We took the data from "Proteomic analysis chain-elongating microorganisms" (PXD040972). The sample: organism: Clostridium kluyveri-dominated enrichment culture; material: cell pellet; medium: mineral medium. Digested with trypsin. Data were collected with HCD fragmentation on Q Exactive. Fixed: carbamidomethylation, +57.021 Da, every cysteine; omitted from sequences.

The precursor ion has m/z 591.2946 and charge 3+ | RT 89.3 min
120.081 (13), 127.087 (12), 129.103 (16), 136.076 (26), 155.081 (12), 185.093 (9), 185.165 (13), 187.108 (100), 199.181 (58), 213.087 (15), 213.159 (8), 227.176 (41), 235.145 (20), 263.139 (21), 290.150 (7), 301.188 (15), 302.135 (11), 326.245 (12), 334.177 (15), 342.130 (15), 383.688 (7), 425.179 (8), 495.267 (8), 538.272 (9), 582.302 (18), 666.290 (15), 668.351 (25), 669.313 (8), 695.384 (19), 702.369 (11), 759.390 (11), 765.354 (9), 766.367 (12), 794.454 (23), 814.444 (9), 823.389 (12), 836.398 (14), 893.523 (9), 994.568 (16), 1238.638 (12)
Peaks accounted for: y4 at 538.272, y5 at 669.313, y6 at 766.367, y6++ at 383.688, y7 at 823.389, b5 at 666.290, b6 at 765.354, b7 at 836.398, y1-H2O at 129.103, y6-CH4SO at 702.369, y7-CH4SO at 759.390, Imm-Y at 136.076
Match: KYDCVVAIGPMIMM(ox)K
Confidence: low, 50%
Next best: KYDCVVAIGPMIM(ox)MK (low, 45%)
Localization is not certain.